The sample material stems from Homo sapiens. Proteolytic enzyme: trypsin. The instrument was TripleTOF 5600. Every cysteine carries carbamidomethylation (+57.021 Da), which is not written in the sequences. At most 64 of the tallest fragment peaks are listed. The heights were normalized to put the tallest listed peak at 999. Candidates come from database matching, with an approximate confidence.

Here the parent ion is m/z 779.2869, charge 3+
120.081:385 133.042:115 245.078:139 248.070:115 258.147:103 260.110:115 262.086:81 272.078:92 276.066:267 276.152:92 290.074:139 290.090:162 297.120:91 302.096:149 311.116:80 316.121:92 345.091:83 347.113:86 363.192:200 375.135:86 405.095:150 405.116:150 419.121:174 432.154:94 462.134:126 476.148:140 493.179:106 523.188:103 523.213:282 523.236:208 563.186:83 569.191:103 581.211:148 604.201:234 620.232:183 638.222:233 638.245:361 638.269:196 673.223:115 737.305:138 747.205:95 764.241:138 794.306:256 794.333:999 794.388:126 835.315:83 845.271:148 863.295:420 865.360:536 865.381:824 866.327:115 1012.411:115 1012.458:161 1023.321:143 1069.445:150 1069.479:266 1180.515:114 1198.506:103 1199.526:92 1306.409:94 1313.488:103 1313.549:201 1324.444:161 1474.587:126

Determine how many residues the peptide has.
Length: 20 residues.

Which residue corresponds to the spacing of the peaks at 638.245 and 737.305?
Difference 99.060, in line with valine (V) (residue mass 99.068).

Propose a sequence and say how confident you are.
CEEGQCVCDEGFAGVDCSEK
Confidence: near certain, 99%

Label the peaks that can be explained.
120.081: imm F | 133.042: a_1 | 245.078: int(DE) | 248.070: int(CS) | 258.147: y_2-H2O | 262.086: a_2 | 276.066: int(CD) | 276.152: y_2 | 302.096: int(DEG) | 311.116: y_5-NH3++ | 363.192: y_3 | 375.135: int(VCD) | 419.121: b_3 | 432.154: int(GVDC) | 476.148: b_4 | 523.213: y_4 | 604.201: b_5 | 620.232: y_5-H2O | 638.245: y_5 | 737.305: y_6 | 747.205: b_6-NH3 | 764.241: b_6 | 794.333: y_7 | 863.295: b_7 | 865.381: y_8 | 1012.458: y_9 | 1023.321: b_8 | 1069.445: y_10 | 1180.515: y_11-H2O | 1198.506: y_11 | 1306.409: b_11-H2O | 1313.549: y_12 | 1324.444: b_11

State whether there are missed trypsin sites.
Missed cleavages: none.

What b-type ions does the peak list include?
b3, b4, b5, b6, b7, b8 and b11.